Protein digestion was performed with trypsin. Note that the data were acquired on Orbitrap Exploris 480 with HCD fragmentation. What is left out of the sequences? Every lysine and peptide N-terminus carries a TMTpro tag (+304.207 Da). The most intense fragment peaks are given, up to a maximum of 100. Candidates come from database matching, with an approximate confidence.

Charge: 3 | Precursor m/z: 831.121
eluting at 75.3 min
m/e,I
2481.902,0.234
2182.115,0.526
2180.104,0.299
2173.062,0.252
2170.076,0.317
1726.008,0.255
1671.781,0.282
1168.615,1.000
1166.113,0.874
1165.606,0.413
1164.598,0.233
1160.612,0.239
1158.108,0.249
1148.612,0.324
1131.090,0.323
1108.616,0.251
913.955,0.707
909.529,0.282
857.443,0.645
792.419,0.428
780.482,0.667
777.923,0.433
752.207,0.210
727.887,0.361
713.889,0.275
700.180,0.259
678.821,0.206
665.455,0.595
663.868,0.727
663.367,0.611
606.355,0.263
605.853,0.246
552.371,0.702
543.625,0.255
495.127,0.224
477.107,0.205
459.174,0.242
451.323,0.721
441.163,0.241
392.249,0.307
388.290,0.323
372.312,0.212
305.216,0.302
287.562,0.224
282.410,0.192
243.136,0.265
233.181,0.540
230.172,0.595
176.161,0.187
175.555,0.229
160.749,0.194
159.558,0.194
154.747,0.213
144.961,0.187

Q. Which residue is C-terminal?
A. That is lysine (K).

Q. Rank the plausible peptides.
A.
- SQKEEDEQEDLTK (very high)

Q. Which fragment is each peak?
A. 305.216 = tag ion; 392.249 = b1; 451.323 = y1; 552.371 = y2; 605.853 = b5^2; 606.355 = b5^2 13C; 663.367 = b6^2; 663.868 = b6^2 13C; 665.455 = y3; 727.887 = b7^2; 780.482 = y4; 909.529 = y5; 913.955 = b10^2; 1148.612 = y7-H2O

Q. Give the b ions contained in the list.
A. b1, b5, b6, b7 and b10.

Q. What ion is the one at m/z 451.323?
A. The signal at m/z 451.323 is annotated y1: the last residue (K), charge 1+.